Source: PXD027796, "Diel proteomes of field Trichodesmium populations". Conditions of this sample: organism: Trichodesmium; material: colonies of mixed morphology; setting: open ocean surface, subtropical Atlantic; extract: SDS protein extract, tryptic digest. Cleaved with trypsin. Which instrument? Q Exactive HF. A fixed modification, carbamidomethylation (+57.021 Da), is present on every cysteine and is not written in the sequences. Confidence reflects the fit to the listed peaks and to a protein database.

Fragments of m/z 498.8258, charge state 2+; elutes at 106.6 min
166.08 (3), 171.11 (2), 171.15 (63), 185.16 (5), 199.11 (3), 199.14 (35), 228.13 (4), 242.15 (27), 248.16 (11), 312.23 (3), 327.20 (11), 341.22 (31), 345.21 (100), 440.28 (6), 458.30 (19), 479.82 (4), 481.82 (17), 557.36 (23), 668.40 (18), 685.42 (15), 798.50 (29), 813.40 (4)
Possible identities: {"VVIQVLPTK": "confident"}
Modifications: none
Formula: C47H85N11O12
Bonds covered: 6 of 8
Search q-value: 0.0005
Neutral mass: 995.637 Da
Specificity: one end was not made by the enzyme
What each peak is:
y2 248.16
y3 345.21
y4 458.30
y5 557.36
y6 685.42
y7 798.50
b2 199.14
b3 312.23
b4 440.28
y3-18 327.20
y6-17 668.40
a2 171.15
PT-28 internal 171.11
PT internal 199.11
QV internal 228.13
IQ internal 242.15
VIQ internal 341.22